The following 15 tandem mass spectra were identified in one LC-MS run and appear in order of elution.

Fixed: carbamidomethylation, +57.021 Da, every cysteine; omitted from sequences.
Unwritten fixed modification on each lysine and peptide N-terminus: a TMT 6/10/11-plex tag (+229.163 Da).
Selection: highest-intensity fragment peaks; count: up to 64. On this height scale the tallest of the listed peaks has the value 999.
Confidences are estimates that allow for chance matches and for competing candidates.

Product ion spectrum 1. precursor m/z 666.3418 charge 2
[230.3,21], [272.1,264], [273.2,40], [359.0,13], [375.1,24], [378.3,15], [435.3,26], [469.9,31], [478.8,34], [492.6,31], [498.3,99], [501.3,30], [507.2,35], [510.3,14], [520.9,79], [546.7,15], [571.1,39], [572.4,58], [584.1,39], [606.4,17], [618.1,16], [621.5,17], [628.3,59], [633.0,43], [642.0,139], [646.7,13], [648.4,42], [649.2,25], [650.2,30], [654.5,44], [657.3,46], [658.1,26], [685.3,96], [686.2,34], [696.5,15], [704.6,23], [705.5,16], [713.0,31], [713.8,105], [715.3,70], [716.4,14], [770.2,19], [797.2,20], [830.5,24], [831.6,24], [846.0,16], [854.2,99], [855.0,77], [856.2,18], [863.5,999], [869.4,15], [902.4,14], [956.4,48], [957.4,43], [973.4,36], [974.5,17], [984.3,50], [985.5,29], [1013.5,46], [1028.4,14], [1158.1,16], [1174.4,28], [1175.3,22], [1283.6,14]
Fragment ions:
  375.1 y3
  973.4 y9
  501.3 b3
  572.4 b4
  956.4 y9-NH3
  657.3 prec-H2O 2+
  974.5 y9 iso1
Candidate sequences:
* EAAAQQEAER	strong
Formula: C51[13C]4H91N16[15N]O21
Calculated mass: 1330.6680 Da

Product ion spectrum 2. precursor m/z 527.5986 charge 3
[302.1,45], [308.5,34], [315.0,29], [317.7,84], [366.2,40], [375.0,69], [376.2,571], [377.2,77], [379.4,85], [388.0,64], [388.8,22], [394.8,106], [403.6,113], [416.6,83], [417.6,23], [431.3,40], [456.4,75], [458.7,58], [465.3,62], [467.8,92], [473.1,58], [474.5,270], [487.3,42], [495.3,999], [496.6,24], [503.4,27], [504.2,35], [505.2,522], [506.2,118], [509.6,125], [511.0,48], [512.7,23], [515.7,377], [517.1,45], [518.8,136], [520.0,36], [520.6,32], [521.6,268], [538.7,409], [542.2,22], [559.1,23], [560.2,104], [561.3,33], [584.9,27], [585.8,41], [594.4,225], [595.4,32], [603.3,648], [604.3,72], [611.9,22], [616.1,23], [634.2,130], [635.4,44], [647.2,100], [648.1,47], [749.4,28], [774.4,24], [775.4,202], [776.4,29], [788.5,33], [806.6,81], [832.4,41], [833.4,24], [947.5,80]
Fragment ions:
  376.2 y1
  505.2 y2
  634.2 y3
  317.7 y3 2+
  749.4 y4
  403.6 y5 2+
  467.8 y6 2+
  473.1 b2
  560.2 b3
  647.2 b4
  775.4 b5
  832.4 b6
  416.6 b6 2+
  947.5 b7
  474.5 b7 2+
  538.7 b8 2+
  603.3 b9 2+
  487.3 y2-H2O
  394.8 y5-H2O 2+
  542.2 b3-H2O
  379.4 b5-H2O 2+
  594.4 b9-H2O 2+
  521.6 prec-H2O 3+
  377.2 y1 iso1
  506.2 y2 iso1
  561.3 b3 iso1
  635.4 y3 iso1
  648.1 b4 iso1
  776.4 b5 iso1
  833.4 b6 iso1
Candidate sequences:
* DQSSQGDEEK	very strong
Formula: C58[13C]8H107N15[15N]2O27
Calculated mass: 1579.7731 Da

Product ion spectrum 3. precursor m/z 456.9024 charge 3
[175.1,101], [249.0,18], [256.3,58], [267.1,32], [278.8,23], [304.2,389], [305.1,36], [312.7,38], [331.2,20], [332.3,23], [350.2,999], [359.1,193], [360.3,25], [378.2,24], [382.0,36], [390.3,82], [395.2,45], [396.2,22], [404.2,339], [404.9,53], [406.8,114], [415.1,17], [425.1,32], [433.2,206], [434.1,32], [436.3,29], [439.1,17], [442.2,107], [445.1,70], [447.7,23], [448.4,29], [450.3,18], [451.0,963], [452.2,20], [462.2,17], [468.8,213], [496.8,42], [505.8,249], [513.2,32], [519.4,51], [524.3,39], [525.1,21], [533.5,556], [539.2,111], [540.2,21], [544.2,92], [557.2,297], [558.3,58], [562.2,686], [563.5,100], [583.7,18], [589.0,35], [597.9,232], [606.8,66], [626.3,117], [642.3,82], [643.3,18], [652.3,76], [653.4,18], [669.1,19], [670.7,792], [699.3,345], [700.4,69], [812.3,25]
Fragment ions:
  175.1 y1
  304.2 y2
  433.2 y3
  562.2 y4
  699.3 y5
  350.2 y5 2+
  812.3 y6
  406.8 y6 2+
  505.8 y8 2+
  359.1 b1
  557.2 b3
  404.2 b5 2+
  468.8 b6 2+
  533.5 b7 2+
  597.9 b8 2+
  544.2 y4-H2O
  539.2 b3-H2O
  451.0 prec-H2O 3+
  360.3 b1 iso1
  434.1 y3 iso1
  540.2 b3-H2O iso1
  558.3 b3 iso1
  700.4 y5 iso1
Candidate sequences:
* EPTIHEEER	very strong
Formula: C55[13C]4H94N15[15N]O21
Calculated mass: 1367.6884 Da

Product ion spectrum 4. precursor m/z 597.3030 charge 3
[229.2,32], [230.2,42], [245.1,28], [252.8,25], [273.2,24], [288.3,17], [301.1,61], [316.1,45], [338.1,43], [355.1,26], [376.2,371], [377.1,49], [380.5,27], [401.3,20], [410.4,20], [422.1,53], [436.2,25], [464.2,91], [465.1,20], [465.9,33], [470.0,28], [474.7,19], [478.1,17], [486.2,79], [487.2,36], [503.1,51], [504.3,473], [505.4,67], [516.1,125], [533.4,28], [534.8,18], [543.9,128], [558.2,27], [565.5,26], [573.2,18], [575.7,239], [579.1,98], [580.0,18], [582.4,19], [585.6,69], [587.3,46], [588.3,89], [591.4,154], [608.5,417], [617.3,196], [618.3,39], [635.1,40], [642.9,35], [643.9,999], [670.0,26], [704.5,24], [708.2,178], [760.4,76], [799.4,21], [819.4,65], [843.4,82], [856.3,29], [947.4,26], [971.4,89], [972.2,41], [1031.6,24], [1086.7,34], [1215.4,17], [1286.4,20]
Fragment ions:
  376.2 y1
  504.3 y2
  704.5 y4
  819.4 y5
  410.4 y5 2+
  947.4 y6
  587.3 y8 2+
  503.1 b3
  617.3 b4
  843.4 b6
  422.1 b6 2+
  971.4 b7
  543.9 b8 2+
  608.5 b9 2+
  643.9 b10 2+
  708.2 b11 2+
  579.1 y8-NH3 2+
  591.4 prec-H2O 3+
  377.1 y1 iso1
  505.4 y2 iso1
  618.3 b4 iso1
  972.2 b7 iso1
Candidate sequences:
* SGENPEQDEAQK	very strong
Formula: C68[13C]8H122N18[15N]2O29
Calculated mass: 1788.8896 Da

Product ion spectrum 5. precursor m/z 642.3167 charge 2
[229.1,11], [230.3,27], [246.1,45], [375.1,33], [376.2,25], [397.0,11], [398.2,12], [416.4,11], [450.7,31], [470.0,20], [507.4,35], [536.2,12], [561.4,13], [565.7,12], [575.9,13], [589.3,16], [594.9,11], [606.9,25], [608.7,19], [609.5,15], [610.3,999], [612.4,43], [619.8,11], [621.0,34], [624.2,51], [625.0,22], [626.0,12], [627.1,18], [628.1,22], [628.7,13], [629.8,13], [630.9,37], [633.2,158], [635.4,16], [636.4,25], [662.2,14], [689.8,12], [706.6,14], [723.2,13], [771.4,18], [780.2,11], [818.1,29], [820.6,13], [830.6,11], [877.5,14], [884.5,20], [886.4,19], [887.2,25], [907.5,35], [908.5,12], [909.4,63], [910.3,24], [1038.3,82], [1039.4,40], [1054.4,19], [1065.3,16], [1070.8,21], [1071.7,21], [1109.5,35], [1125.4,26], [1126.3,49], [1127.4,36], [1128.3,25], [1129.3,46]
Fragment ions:
  246.1 y2
  375.1 y3
  907.5 y8
  909.4 b6
  1038.3 b7
  1109.5 b8
  633.2 prec-H2O 2+
  908.5 y8 iso1
  910.3 b6 iso1
  1039.4 b7 iso1
Candidate sequences:
* FSMQGEEAR	very strong
Formula: C51[13C]4H87N14[15N]O18S
Calculated mass: 1282.6179 Da

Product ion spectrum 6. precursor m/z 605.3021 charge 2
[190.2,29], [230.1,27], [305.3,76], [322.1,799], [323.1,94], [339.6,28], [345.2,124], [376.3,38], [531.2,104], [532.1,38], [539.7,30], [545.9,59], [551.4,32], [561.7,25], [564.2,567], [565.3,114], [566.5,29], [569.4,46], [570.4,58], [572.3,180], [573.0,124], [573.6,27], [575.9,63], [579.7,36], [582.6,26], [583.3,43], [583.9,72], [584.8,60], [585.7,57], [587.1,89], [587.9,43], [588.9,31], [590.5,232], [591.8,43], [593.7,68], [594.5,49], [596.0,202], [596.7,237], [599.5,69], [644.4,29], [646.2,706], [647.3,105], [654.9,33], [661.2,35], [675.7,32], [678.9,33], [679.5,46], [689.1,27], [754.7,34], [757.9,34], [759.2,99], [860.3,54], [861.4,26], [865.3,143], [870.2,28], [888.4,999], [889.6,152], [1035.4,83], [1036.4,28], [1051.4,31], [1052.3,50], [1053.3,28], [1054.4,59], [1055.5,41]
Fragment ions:
  322.1 y2
  564.2 y4
  865.3 y7
  345.2 b1
  531.2 b3
  646.2 b4
  759.2 b5
  888.4 b6
  1035.4 b7
  596.0 prec-H2O 2+
  532.1 b3 iso1
  565.3 y4 iso1
  647.3 b4 iso1
  1036.4 b7 iso1
Candidate sequences:
* DGEDIEFR	very strong
Formula: C49[13C]4H81N12[15N]O19
Calculated mass: 1208.5876 Da

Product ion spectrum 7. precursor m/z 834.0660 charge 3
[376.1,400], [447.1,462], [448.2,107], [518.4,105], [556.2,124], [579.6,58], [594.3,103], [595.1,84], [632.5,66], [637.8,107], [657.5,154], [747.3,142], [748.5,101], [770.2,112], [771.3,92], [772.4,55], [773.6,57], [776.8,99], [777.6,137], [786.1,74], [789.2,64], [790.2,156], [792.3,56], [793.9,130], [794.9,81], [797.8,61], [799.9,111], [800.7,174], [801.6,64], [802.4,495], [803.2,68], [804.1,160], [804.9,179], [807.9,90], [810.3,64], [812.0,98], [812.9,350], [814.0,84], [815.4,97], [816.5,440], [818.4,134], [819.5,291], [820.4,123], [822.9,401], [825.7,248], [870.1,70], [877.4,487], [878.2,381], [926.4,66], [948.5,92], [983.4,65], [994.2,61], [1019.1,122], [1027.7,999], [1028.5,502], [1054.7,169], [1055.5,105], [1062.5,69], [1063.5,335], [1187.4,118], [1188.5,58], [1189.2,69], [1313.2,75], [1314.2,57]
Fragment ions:
  376.1 y1
  447.1 y2
  518.4 y3
  632.5 y4
  747.3 y5
  948.5 y7
  657.5 y10 2+
  1187.4 b10
  594.3 b10 2+
  637.8 b11 2+
  776.8 b13 2+
  1027.7 b18 2+
  1062.5 y19-H2O 2+
  556.2 b4-H2O or y8 2+
  877.4 b15 2+ or b7
  448.2 y2 iso1
  1188.5 b10 iso1
Candidate sequences:
* EGASSSEPNVSDYNSDNAAK	very strong
Formula: C97[13C]8H164N26[15N]2O42
Calculated mass: 2499.1767 Da

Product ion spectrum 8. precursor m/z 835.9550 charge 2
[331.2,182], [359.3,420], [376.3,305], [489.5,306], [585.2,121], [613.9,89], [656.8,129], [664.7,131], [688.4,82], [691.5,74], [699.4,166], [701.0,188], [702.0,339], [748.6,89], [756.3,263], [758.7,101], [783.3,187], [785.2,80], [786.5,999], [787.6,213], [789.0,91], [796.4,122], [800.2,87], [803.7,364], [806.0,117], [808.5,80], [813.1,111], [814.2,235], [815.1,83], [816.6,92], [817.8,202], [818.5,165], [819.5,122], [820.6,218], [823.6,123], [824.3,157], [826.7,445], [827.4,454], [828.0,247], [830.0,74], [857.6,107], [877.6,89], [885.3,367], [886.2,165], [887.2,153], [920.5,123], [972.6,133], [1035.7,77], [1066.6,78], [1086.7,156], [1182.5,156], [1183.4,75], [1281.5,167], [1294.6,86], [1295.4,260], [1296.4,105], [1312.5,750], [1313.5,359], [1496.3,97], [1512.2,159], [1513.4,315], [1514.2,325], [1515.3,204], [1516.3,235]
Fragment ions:
  376.3 y1
  489.5 y2
  786.5 y5
  972.6 y7
  1086.7 y8
  1312.5 y10
  656.8 y10 2+
  359.3 b1
  585.2 b3
  699.4 b4
  756.3 b5
  885.3 b6
  1182.5 b9
  1294.6 y10-H2O
  1035.7 b8-H2O
  331.2 a1
  827.4 prec-H2O 2+
  787.6 y5 iso1
  886.2 b6 iso1
  1183.4 b9 iso1
  1313.5 y10 iso1
Candidate sequences:
* EPENGEPAEIK	very strong
Formula: C67[13C]8H121N15[15N]2O25
Calculated mass: 1669.8929 Da

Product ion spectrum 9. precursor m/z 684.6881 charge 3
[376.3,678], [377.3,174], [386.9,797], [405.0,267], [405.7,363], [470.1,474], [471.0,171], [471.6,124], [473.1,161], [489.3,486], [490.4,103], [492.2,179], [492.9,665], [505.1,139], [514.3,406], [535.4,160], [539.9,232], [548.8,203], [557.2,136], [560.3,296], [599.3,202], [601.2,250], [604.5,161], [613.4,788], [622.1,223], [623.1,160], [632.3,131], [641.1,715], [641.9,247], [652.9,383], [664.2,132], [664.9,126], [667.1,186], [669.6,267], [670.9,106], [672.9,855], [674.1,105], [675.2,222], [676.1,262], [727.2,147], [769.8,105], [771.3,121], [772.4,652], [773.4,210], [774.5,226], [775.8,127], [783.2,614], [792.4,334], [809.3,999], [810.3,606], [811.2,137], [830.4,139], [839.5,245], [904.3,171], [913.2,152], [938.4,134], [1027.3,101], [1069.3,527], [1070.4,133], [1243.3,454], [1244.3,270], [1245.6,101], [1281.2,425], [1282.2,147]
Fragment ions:
  470.1 y4
  599.3 y5
  809.3 y7
  938.4 y8
  1027.3 b7
  1243.3 b9
  622.1 b9 2+
  670.9 b10 2+
  727.2 b11 2+
  613.4 b9-H2O 2+
  471.0 y4 iso1
  810.3 y7 iso1
  1244.3 b9 iso1
Candidate sequences:
* QPEVQESSEPIEPTPR	strong
Formula: C85[13C]4H143N22[15N]O32
Calculated mass: 2051.0374 Da

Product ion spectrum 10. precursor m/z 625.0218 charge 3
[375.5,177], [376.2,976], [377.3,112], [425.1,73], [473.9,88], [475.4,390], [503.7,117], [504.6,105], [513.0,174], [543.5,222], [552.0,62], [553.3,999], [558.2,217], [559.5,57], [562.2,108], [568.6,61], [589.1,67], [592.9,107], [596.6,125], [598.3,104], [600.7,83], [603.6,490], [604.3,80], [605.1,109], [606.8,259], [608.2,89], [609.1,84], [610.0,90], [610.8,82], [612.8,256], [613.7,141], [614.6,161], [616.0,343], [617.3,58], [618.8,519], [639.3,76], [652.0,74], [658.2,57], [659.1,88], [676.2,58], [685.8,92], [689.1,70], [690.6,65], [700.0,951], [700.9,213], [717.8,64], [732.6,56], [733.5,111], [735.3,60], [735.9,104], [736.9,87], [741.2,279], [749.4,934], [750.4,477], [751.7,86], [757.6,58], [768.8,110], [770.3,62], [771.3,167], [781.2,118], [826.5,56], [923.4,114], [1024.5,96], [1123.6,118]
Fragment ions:
  376.2 y1
  475.4 y2
  600.7 y8 2+
  685.8 y10 2+
  923.4 b7
  1024.5 b8
  513.0 b8 2+
  1123.6 b9
  562.2 b9 2+
  700.0 b11 2+
  749.4 b12 2+
  604.3 y3-H2O
  598.3 b4-H2O
  553.3 b9-H2O 2+
  377.3 y1 iso1
Candidate sequences:
* ATTLGSYTVQM[Oxidation]VK	very strong
Formula: C77[13C]8H143N17[15N]2O25S
Calculated mass: 1872.0432 Da

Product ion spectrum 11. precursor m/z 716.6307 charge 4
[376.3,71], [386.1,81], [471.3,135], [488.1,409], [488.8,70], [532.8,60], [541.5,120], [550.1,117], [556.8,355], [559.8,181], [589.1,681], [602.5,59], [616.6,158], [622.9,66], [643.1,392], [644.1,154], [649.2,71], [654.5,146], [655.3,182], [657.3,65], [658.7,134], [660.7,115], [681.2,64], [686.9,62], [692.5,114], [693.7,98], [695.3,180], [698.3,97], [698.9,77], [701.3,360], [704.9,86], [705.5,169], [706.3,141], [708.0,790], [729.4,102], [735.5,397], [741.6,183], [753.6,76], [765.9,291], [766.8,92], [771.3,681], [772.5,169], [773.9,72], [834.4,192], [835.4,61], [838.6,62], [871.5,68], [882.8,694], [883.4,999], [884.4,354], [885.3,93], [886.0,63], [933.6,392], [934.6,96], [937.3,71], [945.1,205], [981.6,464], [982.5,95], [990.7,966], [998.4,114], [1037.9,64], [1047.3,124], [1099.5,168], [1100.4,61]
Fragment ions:
  602.5 y9 2+
  708.0 y11 2+
  834.4 y13 2+
  556.8 y13 3+
  883.4 y14 2+
  589.1 y14 3+
  933.6 y15 2+
  990.7 y16 2+
  660.7 y16 3+
  1047.3 y17 2+
  471.3 b2
  643.1 b4
  771.3 b5
  998.4 b7
  1099.5 b8
  945.1 b15 2+
  1037.9 y17-H2O 2+
  871.5 b14-H2O 2+
  644.1 b4 iso1
  772.5 b5 iso1
  1100.4 b8 iso1
Candidate sequences:
* LQGDQINTPHDVLVEYQQRPQR	very strong
Formula: C121[13C]4H200N37[15N]O39
Calculated mass: 2862.4939 Da

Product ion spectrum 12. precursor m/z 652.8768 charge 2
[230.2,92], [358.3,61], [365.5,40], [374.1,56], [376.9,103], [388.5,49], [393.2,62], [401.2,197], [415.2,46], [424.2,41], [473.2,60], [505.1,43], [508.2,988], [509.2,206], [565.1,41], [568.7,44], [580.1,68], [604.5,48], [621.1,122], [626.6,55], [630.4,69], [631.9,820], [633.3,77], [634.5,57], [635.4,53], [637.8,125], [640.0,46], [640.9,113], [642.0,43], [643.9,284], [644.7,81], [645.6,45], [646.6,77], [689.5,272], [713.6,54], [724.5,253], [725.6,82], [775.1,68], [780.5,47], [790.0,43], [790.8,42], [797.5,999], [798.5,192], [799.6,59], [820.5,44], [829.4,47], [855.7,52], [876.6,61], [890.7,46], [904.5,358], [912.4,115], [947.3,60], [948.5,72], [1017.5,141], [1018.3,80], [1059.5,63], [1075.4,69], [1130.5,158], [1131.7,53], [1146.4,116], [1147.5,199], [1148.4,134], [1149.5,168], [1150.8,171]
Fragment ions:
  401.2 y3
  797.5 y7
  912.4 y8
  393.2 b1
  508.2 b2
  904.5 b6
  1017.5 b7
  1130.5 b8
  780.5 y7-NH3
  643.9 prec-H2O 2+
  509.2 b2 iso1
  798.5 y7 iso1
  1018.3 b7 iso1
Candidate sequences:
* YDGPIEILR	very strong
Formula: C57[13C]4H98N13[15N]O17
Calculated mass: 1303.7339 Da

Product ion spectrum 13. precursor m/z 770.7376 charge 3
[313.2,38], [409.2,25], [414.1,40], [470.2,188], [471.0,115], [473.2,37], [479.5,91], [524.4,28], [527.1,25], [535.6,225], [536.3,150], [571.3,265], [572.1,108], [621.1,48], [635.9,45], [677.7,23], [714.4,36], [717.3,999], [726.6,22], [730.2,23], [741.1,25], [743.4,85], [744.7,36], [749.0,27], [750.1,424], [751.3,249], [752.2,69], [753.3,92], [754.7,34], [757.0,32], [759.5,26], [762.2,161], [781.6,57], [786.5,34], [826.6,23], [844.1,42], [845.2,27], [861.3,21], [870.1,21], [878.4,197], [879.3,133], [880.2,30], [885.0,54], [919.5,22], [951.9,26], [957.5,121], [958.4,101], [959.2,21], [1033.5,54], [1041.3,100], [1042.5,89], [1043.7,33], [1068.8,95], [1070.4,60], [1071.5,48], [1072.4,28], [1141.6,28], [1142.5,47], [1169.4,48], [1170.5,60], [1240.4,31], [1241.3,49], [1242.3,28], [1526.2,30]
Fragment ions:
  409.2 y3
  750.1 y6
  878.4 y7
  1041.3 y8
  1169.4 y9
  1240.4 y10
  743.4 b6
  957.5 b8
  1070.4 b9
  535.6 b9 2+
  1141.6 b10
  571.3 b10 2+
  717.3 b12 2+
  1068.8 b18 2+
  861.3 y7-NH3
  751.3 y6 iso1
  879.3 y7 iso1
  1071.5 b9 iso1
Candidate sequences:
* GAGQTVTIIAQYQPEDYAR	very strong
Formula: C99[13C]4H161N26[15N]O33
Calculated mass: 2309.1855 Da

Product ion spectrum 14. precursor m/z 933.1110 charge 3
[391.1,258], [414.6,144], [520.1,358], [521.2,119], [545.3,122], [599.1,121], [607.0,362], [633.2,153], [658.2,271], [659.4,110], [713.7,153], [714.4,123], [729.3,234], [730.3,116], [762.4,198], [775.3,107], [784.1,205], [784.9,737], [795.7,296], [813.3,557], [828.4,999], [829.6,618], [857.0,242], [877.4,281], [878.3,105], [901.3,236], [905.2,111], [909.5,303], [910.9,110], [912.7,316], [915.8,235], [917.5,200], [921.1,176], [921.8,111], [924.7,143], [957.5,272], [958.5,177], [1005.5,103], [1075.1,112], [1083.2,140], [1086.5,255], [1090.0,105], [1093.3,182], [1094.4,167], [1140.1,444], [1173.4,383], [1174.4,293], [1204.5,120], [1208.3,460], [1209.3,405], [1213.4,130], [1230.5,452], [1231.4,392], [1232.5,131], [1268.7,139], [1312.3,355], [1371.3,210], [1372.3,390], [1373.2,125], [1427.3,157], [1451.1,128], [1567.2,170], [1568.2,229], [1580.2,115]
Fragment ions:
  391.1 y3
  520.1 y4
  633.2 y5
  762.4 y6
  877.4 y7
  1093.3 y9
  1208.3 y10
  1371.3 y11
  784.1 y13 2+
  813.3 y14 2+
  921.1 y16 2+
  545.3 b3
  658.2 b4
  729.3 b5
  828.4 b6
  957.5 b7
  1086.5 b8
  1173.4 b9
  1230.5 b10
  713.7 b12 2+
  1204.5 b20 2+
  1268.7 b21 2+
  1312.3 b22 2+
  775.3 y13-H2O 2+
  521.2 y4 iso1
  659.4 b4 iso1
  730.3 b5 iso1
  878.3 y7 iso1
  958.5 b7 iso1
  1174.4 b9 iso1
  1209.3 y10 iso1
  1231.4 b10 iso1
Candidate sequences:
* SEVIAVEESGPVYDSEDELEESR	very strong
Formula: C115[13C]4H186N27[15N]O49
Calculated mass: 2796.3028 Da

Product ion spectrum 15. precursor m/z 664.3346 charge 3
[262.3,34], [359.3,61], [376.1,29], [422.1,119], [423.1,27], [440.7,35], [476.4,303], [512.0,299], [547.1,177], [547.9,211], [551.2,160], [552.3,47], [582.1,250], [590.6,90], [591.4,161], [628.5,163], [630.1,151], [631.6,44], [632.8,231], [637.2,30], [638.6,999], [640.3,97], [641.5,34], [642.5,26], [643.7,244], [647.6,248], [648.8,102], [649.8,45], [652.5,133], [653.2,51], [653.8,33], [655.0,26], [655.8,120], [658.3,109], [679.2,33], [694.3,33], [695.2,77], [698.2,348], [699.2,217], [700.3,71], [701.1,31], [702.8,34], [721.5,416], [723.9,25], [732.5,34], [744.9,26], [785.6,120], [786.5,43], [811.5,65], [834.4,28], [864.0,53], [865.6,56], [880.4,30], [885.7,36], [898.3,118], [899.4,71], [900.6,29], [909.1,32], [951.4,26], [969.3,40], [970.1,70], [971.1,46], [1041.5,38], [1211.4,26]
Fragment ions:
  262.3 y2
  422.1 y3
  551.2 y4
  698.2 y5
  811.5 y6
  898.3 y7
  969.3 y8
  648.8 y12 2+
  359.3 b1
  695.2 b5
  951.4 b8
  476.4 b8 2+
  590.6 b11 2+
  647.6 b12 2+
  785.6 b14 2+
  865.6 b15 2+
  909.1 b16 2+
  638.6 b12-H2O 2+
  512.0 b9 2+ or y9-H2O 2+
  547.1 b10 2+ or y10-H2O 2+
  640.3 y12-NH3 2+ or y12-H2O 2+
  658.3 prec-H2O 3+
  423.1 y3 iso1
  552.3 y4 iso1
  899.4 y7 iso1
Candidate sequences:
* EPPAAANAAASLFECSR	very strong
Formula: C82[13C]4H136N23[15N]O28S
Calculated mass: 1989.9781 Da

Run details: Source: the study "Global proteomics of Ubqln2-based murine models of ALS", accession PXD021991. Species in the dataset: Homo sapiens and Mus musculus. Sample conditions: material: hippocampus; tmt channels: Ubqln2 knockout and wild type littermates mixed; method: TMT10-plex SPS-MS3, Orbitrap Fusion; fraction: 4. Protein digestion was performed with trypsin. The technique used to fragment the peptides was CID. Expect fragment mass errors of up to 0.5 m/z.